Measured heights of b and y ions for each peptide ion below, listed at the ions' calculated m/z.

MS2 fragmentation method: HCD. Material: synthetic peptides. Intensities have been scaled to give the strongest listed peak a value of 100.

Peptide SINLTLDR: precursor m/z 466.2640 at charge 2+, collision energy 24
731.405 / 100 = y6
504.278 / 41 = y4
201.123 / 31 = b2
617.362 / 19 = y5
315.166 / 19 = b3
403.230 / 10 = y3
175.119 / 5 = y1
366.206 / 3 = y6^2+
428.250 / 3 = b4
290.146 / 3 = y2
422.748 / 1 = y7^2+
529.298 / 1 = b5
309.184 / 1 = y5^2+
844.489 / 1 = y7
642.382 / 1 = b6

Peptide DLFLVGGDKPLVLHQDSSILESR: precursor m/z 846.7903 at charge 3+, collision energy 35
376.187 / 100 = b3
229.118 / 63 = b2
262.151 / 26 = y2
976.016 / 25 = y18^2+
489.271 / 19 = b4
797.433 / 15 = y14^2+
1025.550 / 15 = y19^2+
1034.511 / 14 = y9
791.426 / 14 = y7
586.289 / 12 = y10^2+
861.481 / 11 = y15^2+
906.453 / 11 = y8
1171.570 / 11 = y10
175.119 / 7 = y1
504.278 / 5 = y4
1082.092 / 5 = y20^2+
391.194 / 5 = y3
947.505 / 4 = y17^2+
1284.654 / 3 = y11
704.394 / 3 = y6
617.362 / 3 = y5
642.831 / 3 = y11^2+
588.339 / 2 = b5
1155.626 / 2 = y21^2+
1155.641 / 2 = b11
692.365 / 2 = y12^2+
918.994 / 1 = y16^2+
645.361 / 1 = b6
816.959 / 1 = b15^2+
752.930 / 1 = b14^2+
748.907 / 1 = y13^2+
945.504 / 1 = b9
1018.047 / 1 = b19^2+
874.473 / 1 = b16^2+
517.759 / 1 = y9^2+
1254.709 / 1 = b12
396.217 / 1 = y7^2+
961.505 / 1 = b18^2+

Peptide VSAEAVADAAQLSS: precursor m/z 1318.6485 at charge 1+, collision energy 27
458.225 / 100 = b5
814.394 / 95 = b9
885.431 / 90 = b10
1013.490 / 72 = b11
1126.574 / 69 = b12
557.293 / 65 = b6
743.357 / 63 = b8
628.330 / 56 = b7
762.363 / 14 = y8
387.187 / 12 = b4
434.225 / 11 = y4
1213.606 / 10 = b13
861.431 / 6 = y9
691.326 / 5 = y7
258.145 / 4 = b3

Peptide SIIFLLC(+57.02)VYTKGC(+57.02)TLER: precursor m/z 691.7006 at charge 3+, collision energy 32
880.447 / 100 = y14^2+
806.913 / 93 = y13^2+
936.989 / 93 = y15^2+
201.123 / 87 = b2
750.371 / 79 = y12^2+
693.829 / 64 = y11^2+
175.119 / 59 = y1
1127.551 / 54 = y9
735.345 / 45 = y6
964.488 / 39 = y8
314.207 / 33 = b3
1386.650 / 32 = y11
863.440 / 30 = y7
1226.620 / 21 = y10
678.324 / 19 = y5
564.279 / 17 = y9^2+
461.276 / 14 = b4
613.814 / 13 = y10^2+
669.878 / 10 = b11^2+

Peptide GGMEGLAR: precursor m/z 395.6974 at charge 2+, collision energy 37
416.262 / 100 = y4
545.304 / 81 = y5
175.119 / 39 = y1
246.156 / 16 = y2
359.240 / 8 = y3
676.345 / 7 = y6
115.050 / 5 = b2
246.091 / 3 = b3
375.133 / 1 = b4
338.676 / 1 = y6^2+

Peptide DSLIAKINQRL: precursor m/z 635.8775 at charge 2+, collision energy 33
842.521 / 100 = y7
316.150 / 52 = b3
643.389 / 48 = y5
771.484 / 44 = y6
530.305 / 29 = y4
421.764 / 25 = y7^2+
478.306 / 25 = y8^2+
955.605 / 25 = y8
429.234 / 21 = b4
578.364 / 17 = y10^2+
203.066 / 15 = b2
534.848 / 12 = y9^2+
386.245 / 12 = y6^2+
132.102 / 10 = y1
500.271 / 9 = b5
570.330 / 7 = b10^2+
416.262 / 6 = y3
741.451 / 4 = b7
288.203 / 4 = y2
1068.689 / 2 = y9
628.366 / 2 = b6